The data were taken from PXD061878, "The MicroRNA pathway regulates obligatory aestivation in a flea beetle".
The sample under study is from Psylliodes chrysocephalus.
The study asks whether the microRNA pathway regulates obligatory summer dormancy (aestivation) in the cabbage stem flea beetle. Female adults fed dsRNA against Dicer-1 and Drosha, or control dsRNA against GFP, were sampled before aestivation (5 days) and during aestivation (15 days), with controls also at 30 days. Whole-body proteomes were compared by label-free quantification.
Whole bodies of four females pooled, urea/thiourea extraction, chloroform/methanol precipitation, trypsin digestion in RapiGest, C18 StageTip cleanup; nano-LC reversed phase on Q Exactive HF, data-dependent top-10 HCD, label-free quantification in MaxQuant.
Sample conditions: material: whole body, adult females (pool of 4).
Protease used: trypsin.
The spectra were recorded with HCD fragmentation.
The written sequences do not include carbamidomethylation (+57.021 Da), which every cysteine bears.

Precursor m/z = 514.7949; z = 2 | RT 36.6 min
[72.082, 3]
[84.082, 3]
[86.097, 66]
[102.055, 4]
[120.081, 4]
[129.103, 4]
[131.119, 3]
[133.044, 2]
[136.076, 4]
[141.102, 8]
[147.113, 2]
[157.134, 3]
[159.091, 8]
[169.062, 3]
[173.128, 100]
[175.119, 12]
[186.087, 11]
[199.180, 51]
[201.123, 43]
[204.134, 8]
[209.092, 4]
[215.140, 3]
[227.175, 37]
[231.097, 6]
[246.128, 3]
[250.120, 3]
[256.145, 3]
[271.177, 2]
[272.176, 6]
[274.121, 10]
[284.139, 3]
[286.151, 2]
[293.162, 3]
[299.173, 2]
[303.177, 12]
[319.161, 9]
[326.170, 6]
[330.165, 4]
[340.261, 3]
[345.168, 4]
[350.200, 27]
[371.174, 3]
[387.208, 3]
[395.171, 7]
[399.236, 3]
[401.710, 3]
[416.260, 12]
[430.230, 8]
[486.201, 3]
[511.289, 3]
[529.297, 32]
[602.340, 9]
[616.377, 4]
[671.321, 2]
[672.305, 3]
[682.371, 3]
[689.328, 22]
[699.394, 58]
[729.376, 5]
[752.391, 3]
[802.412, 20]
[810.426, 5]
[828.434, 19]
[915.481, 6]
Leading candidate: ILICPIDGK - 99%
PTMs: only the fixed ones | Chemical formula: C46H81N11O13S | Calculated mass: 1027.5736 Da | Mass error: +1.6 ppm | Explained intensity: 40% | Cleavages seen: 6 of 8 | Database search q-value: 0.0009 | Protein match: alanine transaminase (PSYICH_LOCUS15622, A0A9P0GGT7)
Identified fragments: 84.082 [Imm-K-NH3], 86.097 [Imm-L/I], 129.103 [y1-H2O], 133.044 [Imm-C(cam)], 147.113 [y1], 199.180 [a2], 204.134 [y2], 227.175 [b2], 256.145 [y5-H2O 2+], 319.161 [y3], 326.170 [int. PID], 340.261 [b3], 345.168 [y6 2+], 371.174 [int. ICP], 387.208 [int. LIC], 401.710 [y7 2+], 486.201 [int. CPID], 511.289 [y5-H2O], 529.297 [y5], 671.321 [y6-H2O], 672.305 [y6-NH3], 689.328 [y6], 802.412 [y7]
Another precursor seems to contribute: SIEPWLQR/2 at m/z 514.78, with 175.119 [y1], 201.123 [b2], 303.177 [y2], 330.165 [b3], 416.260 [y3], 602.340 [y4], 699.394 [y5], 828.434 [y6]